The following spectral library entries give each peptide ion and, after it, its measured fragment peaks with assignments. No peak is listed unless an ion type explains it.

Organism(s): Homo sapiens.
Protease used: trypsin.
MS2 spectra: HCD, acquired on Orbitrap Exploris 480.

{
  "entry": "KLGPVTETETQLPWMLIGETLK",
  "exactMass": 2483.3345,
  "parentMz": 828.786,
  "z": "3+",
  "msms": [[129.1025, 39, "y1-18"], [130.0859, 6, "y1-17"], [147.1133, 13, "y1"], [159.0915, 10, "imm(W)"], [169.1334, 6, "internal PV-28"], [173.1287, 35, "internal VT-28"], [183.1497, 11, "internal LP-28"], [197.1290, 7, "internal PV"], [201.1241, 20, "internal VT"], [211.1437, 7, "internal LP"], [212.1033, 7, "internal TQ-18"], [213.0866, 9, "internal TE-18"], [230.1142, 12, "internal TQ"], [231.0963, 9, "internal TE"], [256.1452, 17, "internal PW-28"], [284.1393, 34, "internal PW"], [361.2425, 6, "y3"], [415.1793, 18, "internal PWM"], [490.2837, 5, "y4"], [495.3337, 6, "b5"], [519.7744, 6, "b10-18(2+)"], [528.2713, 17, "internal PVTET"], [528.7861, 6, "b10(2+)"], [547.3095, 33, "y5"], [583.8043, 8, "b11-18(2+)"], [594.3273, 26, "y10(2+)"], [641.3512, 11, "internal PWMLI"], [660.3964, 23, "y6"], [725.4251, 10, "b7"], [773.4787, 31, "y7"], [826.4610, 12, "b8"], [904.5204, 42, "y8"], [955.5110, 24, "b9"], [1038.5485, 12, "b10-18"], [1056.5516, 15, "b10"], [1090.6014, 23, "y9"], [1166.5956, 7, "b11-18"], [1169.6323, 8, "b21(2+)"], [1184.6178, 30, "b11"], [1187.6505, 100, "y10"], [1279.6902, 7, "b12-18"], [1280.6899, 8, "b12-17"], [1297.7023, 29, "b12"], [1300.7448, 6, "y11"]]
}
Probability: 0.99